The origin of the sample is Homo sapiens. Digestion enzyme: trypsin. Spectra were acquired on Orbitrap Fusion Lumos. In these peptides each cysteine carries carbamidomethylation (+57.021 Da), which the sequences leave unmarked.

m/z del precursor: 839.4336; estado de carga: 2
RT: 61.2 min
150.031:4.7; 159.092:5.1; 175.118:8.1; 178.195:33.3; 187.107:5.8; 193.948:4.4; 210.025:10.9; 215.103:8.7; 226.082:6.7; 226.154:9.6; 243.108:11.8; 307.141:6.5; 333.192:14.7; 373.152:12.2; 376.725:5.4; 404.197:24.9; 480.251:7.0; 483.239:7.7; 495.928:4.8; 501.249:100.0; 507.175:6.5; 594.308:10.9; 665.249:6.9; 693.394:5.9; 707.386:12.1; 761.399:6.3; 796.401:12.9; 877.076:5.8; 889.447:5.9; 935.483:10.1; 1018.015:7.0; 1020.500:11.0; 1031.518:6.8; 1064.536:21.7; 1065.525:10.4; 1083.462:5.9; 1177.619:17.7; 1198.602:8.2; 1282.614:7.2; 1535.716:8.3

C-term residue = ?
The residue is lysine (K).

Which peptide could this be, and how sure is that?
IATGHNIIDELPPCK
Estimated confidence: 99%
Competing matches: none in contention

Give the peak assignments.
y2 +CK = 307.141; y3 +P = 404.197; y4 +P = 501.249; y10 = 1198.602; b5 = 480.251; b6 +N = 594.308; b7 +I = 707.386; b9 +ID = 935.483; b10 +E = 1064.536; b11 +L = 1177.619; y4-H2O = 483.239

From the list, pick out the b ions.
b5, b6, b7, b9, b10 and b11.